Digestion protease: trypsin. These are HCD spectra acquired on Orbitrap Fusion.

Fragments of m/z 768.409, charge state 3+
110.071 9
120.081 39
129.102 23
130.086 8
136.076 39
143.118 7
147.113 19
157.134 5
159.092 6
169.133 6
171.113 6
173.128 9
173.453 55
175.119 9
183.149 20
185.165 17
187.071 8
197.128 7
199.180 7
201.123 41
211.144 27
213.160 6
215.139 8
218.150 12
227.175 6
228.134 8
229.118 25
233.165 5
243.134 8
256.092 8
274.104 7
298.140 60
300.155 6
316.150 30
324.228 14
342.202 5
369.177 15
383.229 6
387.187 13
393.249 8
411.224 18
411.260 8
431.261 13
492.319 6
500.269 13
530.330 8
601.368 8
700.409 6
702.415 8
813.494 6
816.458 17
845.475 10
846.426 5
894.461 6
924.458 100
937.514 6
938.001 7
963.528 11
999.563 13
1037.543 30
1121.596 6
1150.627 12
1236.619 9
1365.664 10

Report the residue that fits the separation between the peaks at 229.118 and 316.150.
Here the gap is 87.032, a match for serine (S) with its residue mass of 87.032.

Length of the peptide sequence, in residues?
It has 22 residues.

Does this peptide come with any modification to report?
Negative.

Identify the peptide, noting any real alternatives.
DLSIPILSVEDGTFNTAVNVAK
Confidence in the match: 99%
Not ruled out: none

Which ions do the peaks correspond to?
* 120.08 = Imm-F
* 129.10 = y1-H2O
* 130.09 = y1-NH3
* 147.11 = y1
* 201.12 = a2
* 218.15 = y2
* 229.12 = b2
* 298.14 = b3-H2O
* 316.15 = b3
* 324.23 = internal-IPI
* 411.22 = b4-H2O
* 411.26 = internal-LSIP
* 431.26 = y4
* 530.33 = y5
* 601.37 = y6
* 702.42 = y7
* 816.46 = y8
* 938.00 = y18^2
* 963.53 = y9
* 1121.60 = y11
* 1236.62 = y12
* 1365.66 = y13
Probably co-isolated: DASLLLPFATFADR (2+, m/z 768.91): y1 175.12, b2 187.07, b3 274.10, b4 387.19, b5 500.27, y8 924.46, y9 1037.54, y10 1150.63